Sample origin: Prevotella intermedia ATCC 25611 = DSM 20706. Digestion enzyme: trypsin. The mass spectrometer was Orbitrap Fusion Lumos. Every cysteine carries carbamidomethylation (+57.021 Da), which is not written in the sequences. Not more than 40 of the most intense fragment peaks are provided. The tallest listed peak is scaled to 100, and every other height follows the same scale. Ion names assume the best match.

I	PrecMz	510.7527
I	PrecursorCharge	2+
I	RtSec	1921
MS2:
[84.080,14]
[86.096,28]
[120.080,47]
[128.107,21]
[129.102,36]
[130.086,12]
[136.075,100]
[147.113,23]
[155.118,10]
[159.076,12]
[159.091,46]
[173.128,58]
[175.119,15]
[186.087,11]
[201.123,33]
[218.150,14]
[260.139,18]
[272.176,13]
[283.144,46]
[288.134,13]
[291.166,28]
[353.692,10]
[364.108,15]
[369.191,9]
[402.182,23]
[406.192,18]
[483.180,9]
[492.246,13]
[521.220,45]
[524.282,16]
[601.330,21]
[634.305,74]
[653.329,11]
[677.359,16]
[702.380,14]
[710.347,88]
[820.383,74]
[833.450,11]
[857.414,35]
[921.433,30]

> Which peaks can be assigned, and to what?
| m/z | ion |
|---|---|
| 820.383 | y7 |
| 634.305 | y6 |
| 173.128 | a2 |
| 159.091 | Imm-W |
| 521.220 | y5 |
| 129.102 | y1-H2O |
| 201.123 | b2 |
| 921.433 | y8 |
| 86.096 | Imm-L/I |
| 291.166 | y3 |
| 402.182 | y7-NH3^2 |
| 147.113 | y1 |
| 406.192 | y4 |
| 260.139 | internal-TW-CO |
| 84.080 | Imm-K-NH3 |
| 288.134 | internal-TW |
| 130.086 | y1-NH3 |
| 369.191 | b3-H2O |

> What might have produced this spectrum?
1) VTWIDDSGK	0.99
Likely interfering peptide: YFGEVSYR, 2+, precursor 510.74. Ions: y1 175.119, y4 524.282, y5 653.329, y6 710.347, y7 857.414